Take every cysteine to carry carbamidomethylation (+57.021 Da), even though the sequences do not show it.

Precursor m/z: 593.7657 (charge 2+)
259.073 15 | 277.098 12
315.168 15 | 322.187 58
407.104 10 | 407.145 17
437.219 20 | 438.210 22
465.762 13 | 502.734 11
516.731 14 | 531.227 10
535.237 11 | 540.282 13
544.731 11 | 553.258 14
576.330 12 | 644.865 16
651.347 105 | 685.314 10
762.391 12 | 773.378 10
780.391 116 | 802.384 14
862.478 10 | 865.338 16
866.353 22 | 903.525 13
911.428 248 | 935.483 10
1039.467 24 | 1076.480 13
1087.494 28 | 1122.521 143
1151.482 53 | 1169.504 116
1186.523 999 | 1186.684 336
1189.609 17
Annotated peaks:
322.187,y2 +FR
437.219,y3 +D
651.347,y4 +K[hydroxyisobutyryl]
780.391,y5 +E
911.428,y6 +M
1039.467,y7 +Q
407.145,b3 +M[Oxidation]QM
865.338,b6 +EK[hydroxyisobutyryl]D
762.391,y5-H2O
259.073,b2-NH3
1186.523,p
Rank 1: M[Oxidation]QMEK[hydroxyisobutyryl]DFR, strong, 90%
Modifications: oxidation on M1 and hydroxyisobutyrylation on K5 | Calculated monoisotopic mass: 1185.5158 Da | Mass error: +0.9 ppm | Explained intensity: 62% | Protein's organism: Mus musculus | Residues whose order the peaks leave open: F7-R8

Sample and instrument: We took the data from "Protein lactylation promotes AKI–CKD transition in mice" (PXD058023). This one is from Mus musculus. Experimental condition: material: kidney. The enzyme used for digestion was trypsin. The spectra were recorded on timsTOF Pro. Fragments with a clear isotope pattern were recalculated as singly charged ions.